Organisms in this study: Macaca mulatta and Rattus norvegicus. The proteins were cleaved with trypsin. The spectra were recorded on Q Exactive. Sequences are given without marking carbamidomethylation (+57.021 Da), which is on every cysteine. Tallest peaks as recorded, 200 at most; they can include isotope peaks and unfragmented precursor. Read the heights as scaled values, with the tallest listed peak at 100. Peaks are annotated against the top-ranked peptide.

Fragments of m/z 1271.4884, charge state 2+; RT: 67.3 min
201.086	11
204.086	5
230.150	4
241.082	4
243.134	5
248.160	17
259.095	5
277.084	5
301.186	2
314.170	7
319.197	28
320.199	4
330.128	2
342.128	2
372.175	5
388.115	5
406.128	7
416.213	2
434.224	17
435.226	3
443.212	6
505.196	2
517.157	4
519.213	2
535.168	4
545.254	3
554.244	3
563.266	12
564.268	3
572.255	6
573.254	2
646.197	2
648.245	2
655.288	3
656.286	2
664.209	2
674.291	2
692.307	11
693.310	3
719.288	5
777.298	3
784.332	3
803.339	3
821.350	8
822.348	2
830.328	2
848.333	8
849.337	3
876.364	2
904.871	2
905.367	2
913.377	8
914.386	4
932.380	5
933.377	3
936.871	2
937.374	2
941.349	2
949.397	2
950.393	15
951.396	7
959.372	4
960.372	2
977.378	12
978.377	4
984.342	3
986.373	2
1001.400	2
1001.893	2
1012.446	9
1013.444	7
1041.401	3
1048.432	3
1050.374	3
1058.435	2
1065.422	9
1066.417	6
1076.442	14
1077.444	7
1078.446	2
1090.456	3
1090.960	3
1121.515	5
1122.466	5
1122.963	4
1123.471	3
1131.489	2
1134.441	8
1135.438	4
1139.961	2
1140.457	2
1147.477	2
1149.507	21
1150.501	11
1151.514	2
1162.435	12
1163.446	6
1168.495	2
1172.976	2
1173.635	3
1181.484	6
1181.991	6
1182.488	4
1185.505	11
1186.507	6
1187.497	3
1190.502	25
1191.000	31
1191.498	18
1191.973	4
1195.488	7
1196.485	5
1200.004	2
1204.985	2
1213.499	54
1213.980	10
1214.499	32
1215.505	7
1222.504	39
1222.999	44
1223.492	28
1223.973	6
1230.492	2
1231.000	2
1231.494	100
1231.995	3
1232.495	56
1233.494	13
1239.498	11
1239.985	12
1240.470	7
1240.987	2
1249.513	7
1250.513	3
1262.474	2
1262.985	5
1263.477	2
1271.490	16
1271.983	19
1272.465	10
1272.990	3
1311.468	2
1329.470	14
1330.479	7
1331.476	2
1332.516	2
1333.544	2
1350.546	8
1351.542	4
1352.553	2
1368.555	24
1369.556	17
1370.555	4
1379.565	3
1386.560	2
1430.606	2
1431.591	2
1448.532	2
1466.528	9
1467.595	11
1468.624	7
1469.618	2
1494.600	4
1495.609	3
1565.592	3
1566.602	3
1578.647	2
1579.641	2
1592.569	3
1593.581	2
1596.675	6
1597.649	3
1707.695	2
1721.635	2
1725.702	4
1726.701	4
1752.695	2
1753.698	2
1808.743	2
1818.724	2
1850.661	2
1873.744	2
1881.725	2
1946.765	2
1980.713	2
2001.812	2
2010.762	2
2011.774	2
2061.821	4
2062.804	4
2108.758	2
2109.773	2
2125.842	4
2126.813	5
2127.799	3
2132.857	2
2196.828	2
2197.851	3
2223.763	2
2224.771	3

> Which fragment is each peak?
y2 +TK (248.160) | y3 +A (319.197) | y4 +D (434.224) | y5 +E (563.266) | y6 +E (692.307) | y7 +E (821.350) | y8 +E (950.393) | y9 +D (1065.422) | y11 +PS(ph) (1329.470) | y12 +H (1466.528) | y13 +V (1565.592) | y17 2+ (1050.374) | b2 +AE (201.086) | b3 +L (314.170) | b4 +E (443.212) | b5 +E (572.255) | b6 +M(ox) (719.288) | b7 +E (848.333) | b8 +E (977.378) | b9 +V (1076.442) | b10 +H (1213.499) | b13 +PS(ph)D (1592.569) | b14 +E (1721.635) | b15 +E (1850.661) | b17 +EE (2108.758) | b18 +D (2223.763) | y2-H2O (230.150) | y3-H2O (301.186) | y4-H2O (416.213) | y5-H2O (545.254) | y6-H2O (674.291) | y7-H2O (803.339) | y8-H2O (932.380) | y10-H3PO4 (1134.441) | y11-H3PO4 (1231.494) | y11-H2O (1311.468) | y12-H3PO4 (1368.555) | y14-H3PO4 (1596.675) | y15-H3PO4 (1725.702) | y16-H3PO4 2+ (936.871) | y17-H3PO4 2+ (1001.400) | y19-H3PO4 2+ (1122.466) | y19-H2O 2+ (1162.435) | b5-H2O (554.244) | b6-CH4SO (655.288) | b7-CH4SO (784.332) | b7-H2O (830.328) | b8-CH4SO (913.377) | b8-H2O (959.372) | b9-CH4SO (1012.446) | b9-H2O (1058.435) | b10-CH4SO (1149.507) | b10-H2O (1195.488) | b12-H3PO4 (1379.565) | b13-H3PO4 (1494.600) | b15-H3PO4 (1752.695) | b16-H3PO4 (1881.725) | b17-H3PO4 (2010.762) | b19-H3PO4 (2196.828) | a10 (1185.505) | parent-H3PO4 2+ (1222.504) | parent-H2O 2+ (1262.474) | parent 2+ (1271.490) | int EL (243.134) | int EM(ox) (277.084) | int ELE (372.175) | int EEM(ox)-H2O (388.115) | int EEM(ox) (406.128) | int M(ox)EEV (505.196) | int LEEM(ox) (519.213) | int EEM(ox)E (535.168) | y3 M+1 (320.199) | y4 M+1 (435.226) | y5 M+1 (564.268) | b5 M+1 (573.254) | b6-CH4SO M+1 (656.286) | y6 M+1 (693.310) | y7 M+1 (822.348) | b7 M+1 (849.337) | b8-CH4SO M+1 (914.386) | y8-H2O M+1 (933.377) | y16-H3PO4 2+ M+1 (937.374) | y8 M+1 (951.396) | b8-H2O M+1 (960.372) | b8 M+1 (978.377) | y17-H3PO4 2+ M+1 (1001.893) | b9-CH4SO M+1 (1013.444) | y9 M+1 (1066.417) | b9 M+1 (1077.444) | b9 M+2 (1078.446) | y19-H3PO4 2+ M+1 (1122.963) | y19-H3PO4 2+ M+2 (1123.471) | y10-H3PO4 M+1 (1135.438) | b10-CH4SO M+1 (1150.501) | b10-CH4SO M+2 (1151.514) | a10 M+1 (1186.507) | b10-H2O M+1 (1196.485) | b10 M+1 (1214.499) | b10 M+2 (1215.505) | parent-H3PO4 2+ M+1 (1222.999) | parent-H3PO4 2+ M+2 (1223.492) | y11-H3PO4 M+1 (1232.495) | y11-H3PO4 M+2 (1233.494) | parent-H2O 2+ M+1 (1262.985) | parent-H2O 2+ M+2 (1263.477) | parent 2+ M+1 (1271.983) | y11 M+1 (1330.479) | y11 M+2 (1331.476) | y12-H3PO4 M+1 (1369.556) | y12-H3PO4 M+2 (1370.555) | b13-H3PO4 M+1 (1495.609) | y13 M+1 (1566.602) | b13 M+1 (1593.581) | y15-H3PO4 M+1 (1726.701) | b15-H3PO4 M+1 (1753.698) | b17-H3PO4 M+1 (2011.774) | b17 M+1 (2109.773) | b18 M+1 (2224.771)

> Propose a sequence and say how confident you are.
  AELEEM(ox)EEVHPS(ph)DEEEEDATK - 0.99

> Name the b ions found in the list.
b2, b3, b4, b5, b6, b7, b8, b9, b10, b13, b14, b15, b17 and b18.

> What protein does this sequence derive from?
Microtubule associated protein 1A (MAP1A, F6VXP6, Macaca mulatta), residues 842 to 862; the same sequence is also encoded elsewhere (other genes: 1).